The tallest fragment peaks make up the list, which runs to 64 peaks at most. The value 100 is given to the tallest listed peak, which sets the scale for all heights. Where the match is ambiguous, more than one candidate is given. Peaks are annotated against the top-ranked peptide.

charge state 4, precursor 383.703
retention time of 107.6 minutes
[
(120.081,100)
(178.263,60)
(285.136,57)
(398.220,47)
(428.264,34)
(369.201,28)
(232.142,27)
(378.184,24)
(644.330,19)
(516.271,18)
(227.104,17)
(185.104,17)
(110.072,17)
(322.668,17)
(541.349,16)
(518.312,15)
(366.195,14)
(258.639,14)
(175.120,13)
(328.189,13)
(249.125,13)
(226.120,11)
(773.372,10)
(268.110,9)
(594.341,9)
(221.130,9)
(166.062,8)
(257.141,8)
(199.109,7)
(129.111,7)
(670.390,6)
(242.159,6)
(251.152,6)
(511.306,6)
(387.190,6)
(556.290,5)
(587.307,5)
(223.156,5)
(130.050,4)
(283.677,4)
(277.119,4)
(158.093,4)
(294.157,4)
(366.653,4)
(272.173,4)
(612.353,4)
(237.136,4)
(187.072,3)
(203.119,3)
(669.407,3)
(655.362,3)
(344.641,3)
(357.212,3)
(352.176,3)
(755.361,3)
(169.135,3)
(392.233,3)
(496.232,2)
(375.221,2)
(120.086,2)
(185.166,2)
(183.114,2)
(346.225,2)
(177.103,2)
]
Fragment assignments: y_1 at 175.120, y_2 at 232.142, y_3 at 369.201, y_3++ at 185.104, y_4 at 516.271, y_4++ at 258.639, y_5 at 587.307, y_5++ at 294.157, y_6 at 644.330, y_6++ at 322.668, y_7 at 773.372, y_7++ at 387.190, b_2 at 285.136, b_3 at 398.220, b_4 at 511.306, b_5 at 612.353, y_1-NH3 at 158.093, y_3-NH3 at 352.176, y_7-H2O at 755.361, y_7-H2O++ at 378.184, b_5-H2O at 594.341, a_2 at 257.141, internal EG at 187.072, internal TF-CO at 221.130, internal HI-CO at 223.156, internal TF at 249.125, internal HI at 251.152, internal FE at 277.119, imm. H at 110.072, imm. F at 120.081
Peptide call: FHIITFEGAFHGR
Estimated probability: 99%
Modifications: none; Molecular formula: C73H102N20O17; Calculated mass: 1530.7732 Da; Intensity explained: 64%; Bond coverage: 11 of 12; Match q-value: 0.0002; Protein's organism: Rhizobium etli; Order not shown by the fragments: F1-H2

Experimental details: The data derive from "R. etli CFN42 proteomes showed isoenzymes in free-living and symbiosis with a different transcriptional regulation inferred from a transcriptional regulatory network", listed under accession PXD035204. The biological source of the sample is Rhizobium etli CFN 42. Cells lysed in urea/CHAPS, reduced, alkylated with IAA, ethanol-precipitated, lysines chemically acetylated, trypsin-digested, SDC removed; nano-LC-MS/MS on Orbitrap, MaxQuant label-free identification. The sample: strain: CFN42; material: bacteroids from root nodules; setting: symbiosis with Phaseolus vulgaris; time: 18 days post-inoculation. Protein cleavage by trypsin. Fragmentation: HCD; instrument: LTQ.